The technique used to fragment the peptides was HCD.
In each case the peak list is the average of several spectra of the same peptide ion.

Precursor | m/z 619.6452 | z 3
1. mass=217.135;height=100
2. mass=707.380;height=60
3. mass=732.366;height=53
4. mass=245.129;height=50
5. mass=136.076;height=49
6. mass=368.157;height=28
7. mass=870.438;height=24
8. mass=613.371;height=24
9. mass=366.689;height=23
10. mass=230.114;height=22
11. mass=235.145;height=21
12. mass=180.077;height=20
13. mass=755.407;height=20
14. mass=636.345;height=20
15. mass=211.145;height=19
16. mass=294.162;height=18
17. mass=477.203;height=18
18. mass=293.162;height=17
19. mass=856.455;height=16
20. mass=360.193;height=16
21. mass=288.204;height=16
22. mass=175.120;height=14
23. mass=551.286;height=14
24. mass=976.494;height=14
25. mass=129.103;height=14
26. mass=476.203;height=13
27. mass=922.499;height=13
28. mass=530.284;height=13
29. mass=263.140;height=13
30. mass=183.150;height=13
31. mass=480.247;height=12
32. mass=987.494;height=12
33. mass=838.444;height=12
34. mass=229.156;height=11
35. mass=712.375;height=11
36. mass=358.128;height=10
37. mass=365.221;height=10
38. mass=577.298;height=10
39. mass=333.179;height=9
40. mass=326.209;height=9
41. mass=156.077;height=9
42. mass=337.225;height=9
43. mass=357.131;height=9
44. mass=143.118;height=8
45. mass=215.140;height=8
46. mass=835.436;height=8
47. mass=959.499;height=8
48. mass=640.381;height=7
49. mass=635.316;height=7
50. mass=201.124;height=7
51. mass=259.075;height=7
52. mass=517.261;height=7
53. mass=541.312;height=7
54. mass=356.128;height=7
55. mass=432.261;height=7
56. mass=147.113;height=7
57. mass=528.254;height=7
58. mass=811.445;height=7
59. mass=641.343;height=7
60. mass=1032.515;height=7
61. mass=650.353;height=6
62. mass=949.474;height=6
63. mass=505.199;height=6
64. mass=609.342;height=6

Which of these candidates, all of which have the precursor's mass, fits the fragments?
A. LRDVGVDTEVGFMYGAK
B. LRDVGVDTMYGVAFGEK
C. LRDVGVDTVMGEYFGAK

LRDVGVDTMYGVAFGEK, choice B. Matched fragment ions of the b and y series: 5 for A, 12 for B and 6 for C.

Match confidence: 0.99
Marked peaks: 147.113 (y1) | 333.179 (y3) | 480.247 (y4) | 551.286 (y5) | 650.353 (y6) | 707.380 (y7) | 870.438 (y8) | 541.312 (b5) | 640.381 (b6) | 755.407 (b7) | 856.455 (b8) | 987.494 (b9) | 129.103 (y1-H2O) | 838.444 (b8-H2O) | 959.499 (a9) | 136.076 (Imm-Y)